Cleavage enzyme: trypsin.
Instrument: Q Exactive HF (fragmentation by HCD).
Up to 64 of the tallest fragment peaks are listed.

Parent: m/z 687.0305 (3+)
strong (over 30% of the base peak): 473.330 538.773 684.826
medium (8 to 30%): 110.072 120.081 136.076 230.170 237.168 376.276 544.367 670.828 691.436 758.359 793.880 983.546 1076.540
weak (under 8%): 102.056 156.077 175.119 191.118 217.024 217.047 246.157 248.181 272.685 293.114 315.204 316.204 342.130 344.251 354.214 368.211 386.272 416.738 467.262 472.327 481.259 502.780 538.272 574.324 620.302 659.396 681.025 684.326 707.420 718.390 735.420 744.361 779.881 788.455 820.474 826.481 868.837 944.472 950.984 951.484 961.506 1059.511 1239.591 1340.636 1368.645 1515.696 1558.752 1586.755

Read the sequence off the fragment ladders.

Precursor record: m/z 687.0305 | charge 3+ | neutral mass 2058.070 Da.

Start at 19.018 (water plus a proton) and follow the y series from the C-terminus:
y1 376.276: +357.258 = K(+229.16)
y2 473.330: +97.054 = P
y3 544.367: +71.037 = A
y4 691.436: +147.069 = F
y5 820.474: +129.038 = E
y6 983.546: +163.072 = Y
From the end of the y ladder to the whole peptide (MH+): 1075.53 = residues left unassigned

Reading the b ions from the N-terminus, with a proton (1.007) as the start:
b1 386.272: +385.265 = R with the terminal +229.16
b3 735.420: +349.148 = possibly W + Y (order not shown)
b5 961.506: +226.086 = possibly E + P (order not shown)
b6 1076.540: +115.034 = D
b7 1239.591: +163.051 = Y
b8 1368.645: +129.054 = E
b10 1586.755: +218.110 = possibly A + F (order not shown)
Going from the last b ion to the whole peptide (MH+ minus water): 454.31 = possibly K(+229.16) + P (order not shown)

What the steps support is [+229.1629]-R[349.148][226.086]DYEFAPK[+229.1629]; they leave the rest open.

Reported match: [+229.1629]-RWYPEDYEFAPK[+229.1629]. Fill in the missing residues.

WY weighs 349.143, for the gap of 349.148.
PE weighs 226.095, for the gap of 226.086.
Peptide mass: 2058.062 Da (calculated).

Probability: 0.99
Interpreted peaks: [(102.056, "immonium E"), (120.081, "immonium F"), (136.076, "immonium Y"), (230.170, "whole tag"), (237.168, "y2^2"), (272.685, "y3^2"), (293.114, "YE internal"), (342.130, "PED internal"), (368.211, "b3^2"), (376.276, "y1"), (386.272, "b1"), (416.738, "b4^2"), (473.330, "y2"), (481.259, "b5^2"), (538.773, "b6^2"), (544.367, "y3"), (620.302, "b7^2"), (681.025, "precursor-H2O^3"), (684.826, "b8^2"), (691.436, "y4"), (707.420, "a3"), (718.390, "b3-NH3"), (735.420, "b3"), (744.361, "y10^2"), (758.359, "b9^2"), (793.880, "b10^2"), (820.474, "y5"), (961.506, "b5"), (983.546, "y6"), (1059.511, "b6-NH3"), (1076.540, "b6"), (1239.591, "b7"), (1368.645, "b8"), (1558.752, "a10"), (1586.755, "b10")]